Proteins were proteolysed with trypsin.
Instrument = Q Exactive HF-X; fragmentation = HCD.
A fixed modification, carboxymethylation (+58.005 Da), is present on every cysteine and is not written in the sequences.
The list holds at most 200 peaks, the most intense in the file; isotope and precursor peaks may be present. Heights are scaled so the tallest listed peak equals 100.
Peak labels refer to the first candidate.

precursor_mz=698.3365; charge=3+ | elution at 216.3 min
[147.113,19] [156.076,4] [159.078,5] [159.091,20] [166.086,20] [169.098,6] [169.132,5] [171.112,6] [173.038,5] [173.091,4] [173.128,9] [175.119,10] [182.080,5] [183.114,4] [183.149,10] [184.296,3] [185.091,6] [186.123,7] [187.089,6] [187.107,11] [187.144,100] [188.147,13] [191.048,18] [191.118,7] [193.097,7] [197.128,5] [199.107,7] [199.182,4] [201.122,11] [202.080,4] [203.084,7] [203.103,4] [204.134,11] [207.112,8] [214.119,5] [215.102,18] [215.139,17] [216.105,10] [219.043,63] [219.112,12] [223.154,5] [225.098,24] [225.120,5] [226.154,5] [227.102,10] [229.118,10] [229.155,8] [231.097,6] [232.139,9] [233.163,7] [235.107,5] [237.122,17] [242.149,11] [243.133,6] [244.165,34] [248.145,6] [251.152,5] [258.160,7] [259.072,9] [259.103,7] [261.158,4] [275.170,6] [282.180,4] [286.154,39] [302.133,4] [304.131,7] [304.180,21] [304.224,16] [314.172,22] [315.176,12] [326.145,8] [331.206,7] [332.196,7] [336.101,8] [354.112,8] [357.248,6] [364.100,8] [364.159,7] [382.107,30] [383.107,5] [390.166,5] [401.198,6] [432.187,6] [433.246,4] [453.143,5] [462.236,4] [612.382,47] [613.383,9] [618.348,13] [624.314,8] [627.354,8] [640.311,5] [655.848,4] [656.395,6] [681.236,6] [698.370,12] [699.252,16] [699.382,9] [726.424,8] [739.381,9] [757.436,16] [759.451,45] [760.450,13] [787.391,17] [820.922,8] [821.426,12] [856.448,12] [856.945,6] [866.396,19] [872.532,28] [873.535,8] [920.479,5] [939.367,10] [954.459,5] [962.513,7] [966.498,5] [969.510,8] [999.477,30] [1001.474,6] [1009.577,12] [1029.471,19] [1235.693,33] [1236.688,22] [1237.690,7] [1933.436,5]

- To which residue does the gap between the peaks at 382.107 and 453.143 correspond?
  The residue matching the gap of 71.036 is alanine (A), residue mass 71.037.

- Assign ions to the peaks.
  - y1, 175.119
- a2, 191.048
- b2, 219.043
- y2, 232.139
- internal-GSN, 259.103
- internal-PAL, 282.180
- y3, 331.206
- a3, 354.112
- b3-H2O, 364.100
- internal-PEH, 364.159
- b3, 382.107
- b3 iso1, 383.107
- b4, 453.143
- y6, 612.382
- y6 iso1, 613.383
- y11 2+, 618.348
- internal-PEHIF, 624.314
- y7, 759.451
- y7 iso1, 760.450
- y15 2+, 820.922
- y15 2+ iso1, 821.426
- y16 2+, 856.448
- y16 2+ iso1, 856.945
- y8, 872.532
- y8 iso1, 873.535
- y18 2+, 966.498
- y11, 1235.693
- y11 iso1, 1236.688
- y11 iso2, 1237.690

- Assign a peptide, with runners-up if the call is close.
  CGYAGSNFPEHIFPALVGR (0.99)